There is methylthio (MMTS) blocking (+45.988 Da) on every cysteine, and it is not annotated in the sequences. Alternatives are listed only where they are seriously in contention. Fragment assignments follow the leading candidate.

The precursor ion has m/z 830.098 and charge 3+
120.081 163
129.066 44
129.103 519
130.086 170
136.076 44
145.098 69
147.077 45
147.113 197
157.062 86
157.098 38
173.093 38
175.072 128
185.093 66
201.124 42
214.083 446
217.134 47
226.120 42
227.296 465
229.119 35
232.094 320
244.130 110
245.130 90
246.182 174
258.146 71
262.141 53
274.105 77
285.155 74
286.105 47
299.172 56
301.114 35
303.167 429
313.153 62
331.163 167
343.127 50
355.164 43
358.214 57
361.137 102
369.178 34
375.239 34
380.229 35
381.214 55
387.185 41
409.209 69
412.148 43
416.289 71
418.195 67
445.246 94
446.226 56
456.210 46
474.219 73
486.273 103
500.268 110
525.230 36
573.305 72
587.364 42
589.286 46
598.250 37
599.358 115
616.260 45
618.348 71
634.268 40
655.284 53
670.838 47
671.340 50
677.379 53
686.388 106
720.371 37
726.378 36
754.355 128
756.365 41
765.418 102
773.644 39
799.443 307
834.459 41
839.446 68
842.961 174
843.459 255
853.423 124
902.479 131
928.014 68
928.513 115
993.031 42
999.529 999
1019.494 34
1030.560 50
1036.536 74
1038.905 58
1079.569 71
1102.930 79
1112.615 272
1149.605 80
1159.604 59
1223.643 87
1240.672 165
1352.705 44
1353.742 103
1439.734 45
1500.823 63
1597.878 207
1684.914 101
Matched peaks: 147.113 y1 | 246.182 y2 | 416.289 y4 | 618.348 y6 | 765.418 y7 | 902.479 y8 | 999.529 y9 | 500.268 y9²⁺ | 1112.615 y10 | 1240.672 y11 | 677.379 y12²⁺ | 1500.823 y13 | 1597.878 y14 | 799.443 y14²⁺ | 1684.914 y15 | 842.961 y15²⁺ | 928.014 y17²⁺ | 1079.569 y20²⁺ | 175.072 b2 | 232.094 b3 | 331.163 b4 | 418.195 b5 | 634.268 b7 | 129.103 y1-H2O | 130.086 y1-NH3 | 1223.643 y11-NH3 | 157.062 b2-H2O | 214.083 b3-H2O | 313.153 b4-H2O | 616.260 b7-H2O | 147.077 a2 | 303.167 a4 | 157.098 GV internal | 185.093 SP internal | 201.124 IS internal | 217.134 PF-CO internal | 226.120 SGV-H2O internal | 244.130 SGV internal | 245.130 PF internal | 258.146 GIS internal | 274.105 SEG internal | 358.214 PFL internal | 361.137 SSEG internal | 445.246 ISPF internal | 486.273 PFLQ internal | 599.358 PFLQL internal | 655.284 PHFSDA internal | 120.081 Imm-F | 843.459 y15²⁺+i | 928.513 y17²⁺+i
Sequence: SSGVSSEGISPFLQLPHFSDAVVK, high
Mods: none
Molecular formula: C112H174N28O36
Monoisotopic mass: 2487.2646 Da
Share of listed intensity explained: 71%
Bonds covered: 18 of 23
Measured neutral mass: 2487.272 Da

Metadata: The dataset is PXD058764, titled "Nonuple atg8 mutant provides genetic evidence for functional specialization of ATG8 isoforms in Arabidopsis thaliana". The biological source of the sample is Arabidopsis thaliana. Recorded for this sample: strain: Col-0; material: seedlings, 7-day-old; extract: streptavidin pull-down of biotinylated proteins, on-bead trypsin digest. For digestion, trypsin was used. Instrument used: Orbitrap Exploris 480. Fragmentation used: HCD.